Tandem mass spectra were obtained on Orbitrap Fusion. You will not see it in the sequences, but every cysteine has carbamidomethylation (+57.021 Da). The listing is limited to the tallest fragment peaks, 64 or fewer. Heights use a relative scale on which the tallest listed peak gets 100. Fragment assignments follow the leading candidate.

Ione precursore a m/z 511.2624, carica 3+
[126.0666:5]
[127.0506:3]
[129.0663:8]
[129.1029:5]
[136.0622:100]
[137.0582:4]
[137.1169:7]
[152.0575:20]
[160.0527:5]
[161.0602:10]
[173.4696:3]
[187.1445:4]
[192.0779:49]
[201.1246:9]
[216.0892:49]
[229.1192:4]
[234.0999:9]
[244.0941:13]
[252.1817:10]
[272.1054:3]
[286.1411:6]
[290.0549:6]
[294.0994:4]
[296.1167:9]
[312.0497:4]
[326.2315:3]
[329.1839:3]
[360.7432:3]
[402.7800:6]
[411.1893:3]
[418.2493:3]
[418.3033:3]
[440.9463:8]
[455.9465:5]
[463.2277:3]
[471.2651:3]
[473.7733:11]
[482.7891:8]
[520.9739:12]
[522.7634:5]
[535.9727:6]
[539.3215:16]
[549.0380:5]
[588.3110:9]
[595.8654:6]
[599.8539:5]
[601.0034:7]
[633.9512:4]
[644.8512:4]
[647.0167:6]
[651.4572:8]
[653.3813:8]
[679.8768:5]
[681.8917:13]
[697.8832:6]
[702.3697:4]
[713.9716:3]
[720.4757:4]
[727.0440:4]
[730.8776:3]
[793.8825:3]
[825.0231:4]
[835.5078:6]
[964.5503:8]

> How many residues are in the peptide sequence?
13 amino acid residues.

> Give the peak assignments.
y2 at 252.18, y5 at 651.46, y5^2 at 326.23, y9^2 at 588.31, y10^2 at 644.85, y11^2 at 702.37, y12^2 at 730.88, b2 at 129.07, b3 at 244.09, y1-H2O at 137.12, y6-H3PO4 at 720.48, y6-H3PO4^2 at 360.74, y7-H3PO4 at 835.51, y8-H3PO4 at 964.55, y8-H2O^2 at 522.76, y9-H3PO4^2 at 539.32, y10-H3PO4^2 at 595.87, y11-H3PO4^2 at 653.38, y12-H3PO4^2 at 681.89, int(GDL) at 286.14

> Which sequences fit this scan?
AGDLLEDS(ph)PK(+8)R(+10)PK(+8)
Posterior probability: 99%

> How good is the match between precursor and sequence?
The m/z should be 511.2624 in theory, so the error is 0.0 ppm.

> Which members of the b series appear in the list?
b2 and b3.

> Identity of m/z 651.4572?
The peak at m/z 651.4572 is assigned to y5, which represents the last 5 residues (PKRPK), charge 1+.